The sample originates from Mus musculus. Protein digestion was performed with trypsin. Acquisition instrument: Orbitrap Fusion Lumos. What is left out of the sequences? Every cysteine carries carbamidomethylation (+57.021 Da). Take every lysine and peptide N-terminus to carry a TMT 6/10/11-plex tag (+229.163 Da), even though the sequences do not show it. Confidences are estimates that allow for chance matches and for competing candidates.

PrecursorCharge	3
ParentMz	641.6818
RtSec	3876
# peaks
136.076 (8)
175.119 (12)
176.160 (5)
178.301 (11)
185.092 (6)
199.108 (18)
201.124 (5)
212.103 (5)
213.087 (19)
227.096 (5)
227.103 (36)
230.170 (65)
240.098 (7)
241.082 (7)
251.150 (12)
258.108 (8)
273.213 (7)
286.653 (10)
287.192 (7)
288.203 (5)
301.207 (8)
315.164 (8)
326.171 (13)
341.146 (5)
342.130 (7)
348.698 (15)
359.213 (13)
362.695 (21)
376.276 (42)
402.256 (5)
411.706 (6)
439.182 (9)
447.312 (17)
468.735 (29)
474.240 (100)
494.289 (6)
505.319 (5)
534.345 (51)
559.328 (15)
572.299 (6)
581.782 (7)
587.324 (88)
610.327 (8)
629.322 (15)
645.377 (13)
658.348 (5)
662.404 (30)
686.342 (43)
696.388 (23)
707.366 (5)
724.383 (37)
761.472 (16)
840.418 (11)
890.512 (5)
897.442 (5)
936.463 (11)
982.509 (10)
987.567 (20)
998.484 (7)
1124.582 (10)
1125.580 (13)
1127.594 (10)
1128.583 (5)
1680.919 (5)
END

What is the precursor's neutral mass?
Multiplying (m/z − 1.00728) by 3 gives a neutral mass of 1922.024 Da.

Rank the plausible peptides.
EDLHPDPEVQSAK (very strong)

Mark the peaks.
185.09 is internal PD-28, 199.11 is internal PE-28, 213.09 is internal PD, 227.10 is internal PE, 230.17 is whole tag, 251.15 is internal LH, 315.16 is internal VQS, 326.17 is internal PEV, 342.13 is internal DPE, 359.21 is b1, 362.70 is b4(2+), 376.28 is y1, 439.18 is internal PDPE, 447.31 is y2, 468.74 is b6(2+), 474.24 is b2, 494.29 is y7(2+), 534.35 is y3, 559.33 is a3, 581.78 is b8(2+), 587.32 is b3, 645.38 is y4-17, 662.40 is y4, 686.34 is b10-18(2+), 696.39 is a4, 724.38 is b4, 761.47 is y5, 890.51 is y6, 936.46 is b6, 987.57 is y7